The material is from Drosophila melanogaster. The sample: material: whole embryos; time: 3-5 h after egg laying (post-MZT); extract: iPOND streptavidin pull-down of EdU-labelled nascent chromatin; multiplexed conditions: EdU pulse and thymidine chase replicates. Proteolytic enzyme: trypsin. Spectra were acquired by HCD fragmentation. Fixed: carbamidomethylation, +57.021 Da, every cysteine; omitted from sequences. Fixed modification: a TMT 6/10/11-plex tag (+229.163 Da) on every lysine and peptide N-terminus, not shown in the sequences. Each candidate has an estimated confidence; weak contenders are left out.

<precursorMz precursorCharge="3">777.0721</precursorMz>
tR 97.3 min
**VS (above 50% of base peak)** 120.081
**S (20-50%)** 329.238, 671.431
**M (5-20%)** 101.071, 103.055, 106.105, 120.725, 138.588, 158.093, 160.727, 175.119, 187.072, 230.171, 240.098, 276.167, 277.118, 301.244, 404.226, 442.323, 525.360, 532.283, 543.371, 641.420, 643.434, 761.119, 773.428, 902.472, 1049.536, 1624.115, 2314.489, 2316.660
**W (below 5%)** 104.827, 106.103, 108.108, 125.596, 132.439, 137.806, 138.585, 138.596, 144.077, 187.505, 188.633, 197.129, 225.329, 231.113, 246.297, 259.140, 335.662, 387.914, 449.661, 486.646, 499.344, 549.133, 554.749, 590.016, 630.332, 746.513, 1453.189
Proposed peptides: {"VLTQFEGEFFEQLQQTR": "99%"}
Bond coverage: 11 of 16; Termini: one end was not made by the enzyme
Labelled peaks:
imm(Q): 101.07
imm(F): 120.08
y2^2: 138.59
y1-17: 158.09
y1: 175.12
int. EG: 187.07
whole tag: 230.17
y2-17: 259.14
y2: 276.17
int. FE: 277.12
a1: 301.24
b1: 329.24
y3: 404.23
b2: 442.32
b3-18: 525.36
y4: 532.28
b3: 543.37
a4: 643.43
b4: 671.43
y6: 773.43
y7: 902.47
y8: 1049.54